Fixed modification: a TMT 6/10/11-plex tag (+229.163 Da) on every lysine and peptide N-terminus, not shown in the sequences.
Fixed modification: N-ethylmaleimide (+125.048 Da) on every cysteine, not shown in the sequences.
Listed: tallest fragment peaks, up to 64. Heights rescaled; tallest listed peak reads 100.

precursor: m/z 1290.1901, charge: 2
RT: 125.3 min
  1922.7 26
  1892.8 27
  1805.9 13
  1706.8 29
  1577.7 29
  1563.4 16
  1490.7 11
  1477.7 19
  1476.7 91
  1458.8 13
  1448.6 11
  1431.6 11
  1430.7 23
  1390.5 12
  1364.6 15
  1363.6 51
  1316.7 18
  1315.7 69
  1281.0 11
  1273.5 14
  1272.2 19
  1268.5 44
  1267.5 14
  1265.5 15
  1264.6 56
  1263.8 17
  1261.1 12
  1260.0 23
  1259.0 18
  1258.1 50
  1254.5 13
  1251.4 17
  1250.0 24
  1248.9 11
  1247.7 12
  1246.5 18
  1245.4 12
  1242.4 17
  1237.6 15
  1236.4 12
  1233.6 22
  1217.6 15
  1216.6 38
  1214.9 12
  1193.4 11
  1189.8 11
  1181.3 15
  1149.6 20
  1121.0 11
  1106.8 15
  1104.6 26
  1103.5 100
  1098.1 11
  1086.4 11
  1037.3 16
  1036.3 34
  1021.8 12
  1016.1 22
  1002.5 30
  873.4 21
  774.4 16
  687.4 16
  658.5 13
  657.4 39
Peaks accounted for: 1103.5 y(10)+, 1476.7 b(11)+, 1315.7 y(12)+, 1264.6 b(9)+, 1363.6 b(10)+, 657.4 y(6)+, 1216.6 y(11)+, 1002.5 b(7)+, 1577.7 y(14)+, 1706.8 y(15)+, 1892.8 y(17)+, 1104.6 y(10)+ isotope, 1430.7 y(13)+, 873.4 b(6)+, 1149.6 b(8)+, 1477.7 b(11)+ isotope, 1246.5 b(9)-H2O+, 1316.7 y(12)+ isotope, 774.4 b(5)+, 687.4 b(4)+, 1364.6 b(10)+ isotope, 1265.5 b(9)+ isotope, 1217.6 y(11)+ isotope, 1458.8 b(11)-H2O+, 1805.9 y(16)+, 1431.6 y(13)+ isotope
ID: TLNESVEFDVLPAYDALGQLR
Conf.: high
Precursor mass error: +6.8 ppm
Intensity explained: 56%
Protein's organism: Mus musculus
Measured neutral mass: 2578.366 Da
Order not shown by the fragments: T1-E4, P12-D15, A16-R21

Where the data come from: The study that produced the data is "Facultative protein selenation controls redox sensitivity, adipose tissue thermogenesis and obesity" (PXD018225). Species of origin: Mus musculus. Digestion was done with trypsin. Note that the data were acquired on LTQ Orbitrap Velos with CID fragmentation. Fragment tolerance: 0.5 m/z.